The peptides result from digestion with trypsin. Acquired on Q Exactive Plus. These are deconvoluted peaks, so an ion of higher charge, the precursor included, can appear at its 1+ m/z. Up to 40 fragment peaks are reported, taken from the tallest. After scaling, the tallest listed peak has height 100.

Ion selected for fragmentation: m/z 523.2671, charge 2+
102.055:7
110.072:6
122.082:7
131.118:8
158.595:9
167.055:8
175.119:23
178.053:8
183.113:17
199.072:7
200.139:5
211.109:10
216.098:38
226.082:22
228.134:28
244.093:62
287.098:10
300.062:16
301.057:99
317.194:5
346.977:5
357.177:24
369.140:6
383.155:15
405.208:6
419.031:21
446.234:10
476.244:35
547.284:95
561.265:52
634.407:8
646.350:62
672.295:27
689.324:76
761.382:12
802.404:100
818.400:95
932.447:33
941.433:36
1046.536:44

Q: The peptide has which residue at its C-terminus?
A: That is arginine (R).

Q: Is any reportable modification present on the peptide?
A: No, none to report.

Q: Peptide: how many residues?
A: Residue count: 10.

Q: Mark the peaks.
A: 175.119 = y1 +R | 405.208 = y3 +TE | 476.244 = y4 +A | 547.284 = y5 +A | 646.350 = y6 +V | 761.382 = y7 +D | 818.400 = y8 +G | 932.447 = y9 +N | 228.134 = b2 +LN | 211.109 = b2-NH3 | 383.155 = b4-NH3 | 200.139 = a2 | 287.098 = internal NGD | 357.177 = internal DVAA | 102.055 = immonium E

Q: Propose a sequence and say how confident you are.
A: LNGDVAATER (prob. 99%)

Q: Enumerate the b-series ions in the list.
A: b2.

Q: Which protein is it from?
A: Malate:quinone oxidoreductase (mqo, Q8XE45), residues 498 to 507.

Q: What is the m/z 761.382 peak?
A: The peak at m/z 761.382 is y7: the last 7 residues (DVAATER), charge 1+.

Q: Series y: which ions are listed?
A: y1, y3, y4, y5, y6, y7, y8 and y9.